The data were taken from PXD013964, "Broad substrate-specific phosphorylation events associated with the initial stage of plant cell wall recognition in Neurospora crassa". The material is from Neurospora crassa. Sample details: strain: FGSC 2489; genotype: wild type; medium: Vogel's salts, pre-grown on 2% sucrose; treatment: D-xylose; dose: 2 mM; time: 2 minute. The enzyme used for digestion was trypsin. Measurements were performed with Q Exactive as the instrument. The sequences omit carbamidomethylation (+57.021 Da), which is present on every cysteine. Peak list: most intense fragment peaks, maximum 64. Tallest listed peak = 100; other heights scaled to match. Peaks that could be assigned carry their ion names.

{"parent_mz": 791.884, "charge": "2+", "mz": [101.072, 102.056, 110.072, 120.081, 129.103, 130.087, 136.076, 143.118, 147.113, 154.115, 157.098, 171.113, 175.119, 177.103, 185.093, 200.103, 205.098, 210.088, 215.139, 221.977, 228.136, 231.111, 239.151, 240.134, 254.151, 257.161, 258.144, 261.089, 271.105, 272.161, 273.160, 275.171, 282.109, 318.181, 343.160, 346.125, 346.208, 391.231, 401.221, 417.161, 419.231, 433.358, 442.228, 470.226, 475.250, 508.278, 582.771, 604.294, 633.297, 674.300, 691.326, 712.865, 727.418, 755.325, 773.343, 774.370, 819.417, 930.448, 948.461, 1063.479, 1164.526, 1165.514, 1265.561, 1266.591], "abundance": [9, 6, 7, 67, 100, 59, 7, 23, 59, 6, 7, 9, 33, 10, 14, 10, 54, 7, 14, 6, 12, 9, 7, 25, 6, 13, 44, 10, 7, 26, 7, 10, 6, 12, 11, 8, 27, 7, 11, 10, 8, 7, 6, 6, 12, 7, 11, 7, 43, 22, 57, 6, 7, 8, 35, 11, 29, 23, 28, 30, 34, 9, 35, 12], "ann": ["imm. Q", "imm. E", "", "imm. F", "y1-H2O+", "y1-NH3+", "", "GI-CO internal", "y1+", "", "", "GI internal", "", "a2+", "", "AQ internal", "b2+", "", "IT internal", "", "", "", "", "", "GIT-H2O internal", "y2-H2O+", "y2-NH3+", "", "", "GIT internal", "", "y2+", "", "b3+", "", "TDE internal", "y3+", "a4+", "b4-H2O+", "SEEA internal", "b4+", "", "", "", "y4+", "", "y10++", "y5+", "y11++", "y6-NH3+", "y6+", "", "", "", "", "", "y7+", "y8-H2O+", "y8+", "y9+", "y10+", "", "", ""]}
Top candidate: FGITTDEKSEEAQK, 0.99
Modifications: none
Calculated monoisotopic mass: 1581.7522 Da
Matched intensity: 73%
Bond coverage: 12 of 13
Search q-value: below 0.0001
Measured neutral mass: 1581.753 Da
Stretches of unproven order: F1-G2